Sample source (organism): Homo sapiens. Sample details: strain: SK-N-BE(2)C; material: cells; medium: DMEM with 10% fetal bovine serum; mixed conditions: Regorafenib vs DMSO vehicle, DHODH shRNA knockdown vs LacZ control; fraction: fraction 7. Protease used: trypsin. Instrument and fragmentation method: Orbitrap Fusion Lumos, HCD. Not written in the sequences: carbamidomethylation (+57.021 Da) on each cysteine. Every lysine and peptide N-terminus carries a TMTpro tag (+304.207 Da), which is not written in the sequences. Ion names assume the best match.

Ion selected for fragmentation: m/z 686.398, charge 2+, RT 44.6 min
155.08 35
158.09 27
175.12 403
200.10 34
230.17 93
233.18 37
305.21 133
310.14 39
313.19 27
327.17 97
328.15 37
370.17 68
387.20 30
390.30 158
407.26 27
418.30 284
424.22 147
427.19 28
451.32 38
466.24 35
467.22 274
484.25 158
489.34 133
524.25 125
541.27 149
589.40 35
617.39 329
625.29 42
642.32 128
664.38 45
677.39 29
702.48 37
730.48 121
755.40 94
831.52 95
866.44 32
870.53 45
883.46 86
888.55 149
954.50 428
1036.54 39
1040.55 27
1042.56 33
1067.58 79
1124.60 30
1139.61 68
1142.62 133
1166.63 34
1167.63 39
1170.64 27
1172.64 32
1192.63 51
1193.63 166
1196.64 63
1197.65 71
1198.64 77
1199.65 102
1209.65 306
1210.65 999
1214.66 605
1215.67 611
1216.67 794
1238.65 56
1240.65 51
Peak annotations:
  175.12 y1 +R
  387.20 y3 +PD
  484.25 y4 +P
  541.27 y5 +G
  642.32 y6 +T
  755.40 y7 +I
  883.46 y8 +Q
  954.50 y9 +A
  418.30 b1 +I
  489.34 b2 +A
  617.39 b3 +Q
  730.48 b4 +I
  831.52 b5 +T
  888.55 b6 +G
  158.09 y1-NH3
  370.17 y3-NH3
  466.24 y4-H2O
  467.22 y4-NH3
  524.25 y5-NH3
  625.29 y6-NH3
  866.44 y8-NH3
  870.53 b6-H2O
  390.30 a1
  589.40 a3
  702.48 a4
  677.39 prec-H2O++
  310.14 int(PPD)
  313.19 int(AQI)
  305.21 whole tag
Proposed sequence: IAQITGPPDR (0.99)
Modified residues: only the fixed ones
Formula: C54[13C]7H103N15[15N]2O18
Bonds covered: 8 of 9
Observed mass: 1370.781 Da